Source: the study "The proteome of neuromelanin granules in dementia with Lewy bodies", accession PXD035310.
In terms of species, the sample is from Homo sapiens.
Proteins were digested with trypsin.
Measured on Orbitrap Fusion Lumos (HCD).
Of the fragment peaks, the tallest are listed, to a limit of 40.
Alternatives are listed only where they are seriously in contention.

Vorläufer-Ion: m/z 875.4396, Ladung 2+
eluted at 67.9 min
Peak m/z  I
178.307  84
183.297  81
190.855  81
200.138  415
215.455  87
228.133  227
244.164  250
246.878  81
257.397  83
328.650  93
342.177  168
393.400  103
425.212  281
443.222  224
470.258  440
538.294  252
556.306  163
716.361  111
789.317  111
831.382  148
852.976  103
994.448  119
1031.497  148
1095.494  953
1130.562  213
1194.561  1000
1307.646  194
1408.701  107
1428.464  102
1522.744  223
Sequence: (+57.02)-GINTLVTYDM(+15.99)VPEPK [leaning]
Peaks accounted for: 244.16 -> y2 | 470.26 -> y4 | 716.36 -> y6 | 831.38 -> y7 | 994.45 -> y8 | 1095.49 -> y9 | 1194.56 -> y10 | 1307.65 -> y11 | 1408.70 -> y12 | 1522.74 -> y13 | 228.13 -> b2 | 342.18 -> b3 | 443.22 -> b4 | 556.31 -> b5 | 1031.50 -> y9-CH4SO | 1130.56 -> y10-CH4SO | 425.21 -> b4-H2O | 538.29 -> b5-H2O | 200.14 -> a2